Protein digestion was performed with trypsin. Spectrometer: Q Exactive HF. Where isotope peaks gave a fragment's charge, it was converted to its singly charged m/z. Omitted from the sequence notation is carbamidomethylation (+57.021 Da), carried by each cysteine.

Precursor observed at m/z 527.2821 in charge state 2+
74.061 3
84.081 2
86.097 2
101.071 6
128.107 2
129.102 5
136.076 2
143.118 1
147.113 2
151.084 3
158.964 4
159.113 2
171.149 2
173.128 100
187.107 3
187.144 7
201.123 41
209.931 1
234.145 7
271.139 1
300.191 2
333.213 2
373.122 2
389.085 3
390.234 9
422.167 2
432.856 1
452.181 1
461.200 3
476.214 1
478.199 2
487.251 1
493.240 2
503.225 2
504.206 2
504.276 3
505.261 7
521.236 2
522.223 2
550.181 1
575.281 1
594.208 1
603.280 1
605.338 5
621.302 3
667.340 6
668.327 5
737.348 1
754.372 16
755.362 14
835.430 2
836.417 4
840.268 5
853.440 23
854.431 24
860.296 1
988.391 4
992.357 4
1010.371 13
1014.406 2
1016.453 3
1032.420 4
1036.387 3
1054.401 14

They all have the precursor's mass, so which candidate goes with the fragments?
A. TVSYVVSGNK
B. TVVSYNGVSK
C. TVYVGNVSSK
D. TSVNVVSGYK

TVVSYNGVSK (B). Matched fragment ions of the b and y series: 4 for A, 10 for B, 4 for C and 1 for D.

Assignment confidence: 0.99
Identified fragments: 74.061 a(1), 84.081 immonium K-NH3, 129.102 y(1)-H2O, 136.076 immonium Y, 147.113 y(1), 159.113 internal VS-CO, 173.128 a(2), 187.107 internal VS, 201.123 b(2), 234.145 y(2), 271.139 internal NGV, 300.191 b(3), 333.213 y(3), 390.234 y(4), 422.167 internal SYNG, 487.251 y(5)-NH3, 504.276 y(5), 667.340 y(6), 737.348 y(7)-NH3, 754.372 y(7), 835.430 y(8)-H2O, 836.417 y(8)-NH3, 853.440 y(8)